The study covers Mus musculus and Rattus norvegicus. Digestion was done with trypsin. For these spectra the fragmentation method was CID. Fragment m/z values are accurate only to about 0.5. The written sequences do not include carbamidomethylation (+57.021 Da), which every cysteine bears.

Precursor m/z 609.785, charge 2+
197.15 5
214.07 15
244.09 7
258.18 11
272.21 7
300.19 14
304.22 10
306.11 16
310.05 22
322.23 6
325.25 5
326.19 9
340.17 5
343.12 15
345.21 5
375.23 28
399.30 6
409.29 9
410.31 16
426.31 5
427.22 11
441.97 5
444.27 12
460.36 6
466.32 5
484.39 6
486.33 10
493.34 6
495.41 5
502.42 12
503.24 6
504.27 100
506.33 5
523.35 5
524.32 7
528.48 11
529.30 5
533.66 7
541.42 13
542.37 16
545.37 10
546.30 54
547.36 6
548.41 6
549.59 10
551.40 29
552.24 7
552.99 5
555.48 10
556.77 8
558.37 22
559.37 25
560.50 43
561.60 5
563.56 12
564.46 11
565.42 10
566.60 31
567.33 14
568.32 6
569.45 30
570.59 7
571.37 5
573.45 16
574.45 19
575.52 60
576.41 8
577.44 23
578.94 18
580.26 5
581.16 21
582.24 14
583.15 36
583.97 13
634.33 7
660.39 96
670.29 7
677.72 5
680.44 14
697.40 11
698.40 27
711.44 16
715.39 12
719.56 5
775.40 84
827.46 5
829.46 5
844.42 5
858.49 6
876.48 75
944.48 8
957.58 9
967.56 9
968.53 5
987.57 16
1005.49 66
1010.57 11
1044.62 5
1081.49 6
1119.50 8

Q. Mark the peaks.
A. 304.22 [y(2)] | 375.23 [y(3)] | 504.27 [y(4)] | 660.39 [y(6)] | 775.40 [y(7)] | 876.48 [y(8)] | 1005.49 [y(9)] | 1119.50 [y(10)] | 560.50 [y(10)++] | 214.07 [b(2)] | 343.12 [b(3)] | 444.27 [b(4)] | 559.37 [b(5)] | 715.39 [b(7)] | 844.42 [b(8)] | 1044.62 [b(10)] | 858.49 [y(8)-H2O] | 197.15 [b(2)-NH3] | 325.25 [b(3)-H2O] | 326.19 [b(3)-NH3] | 426.31 [b(4)-H2O] | 427.22 [b(4)-NH3] | 697.40 [b(7)-H2O] | 698.40 [b(7)-NH3] | 827.46 [b(8)-NH3]

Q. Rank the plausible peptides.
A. VNETDGVEAER - confident

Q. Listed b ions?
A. b2, b3, b4, b5, b7, b8 and b10.

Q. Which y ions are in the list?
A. y2, y3, y4, y6, y7, y8, y9 and y10.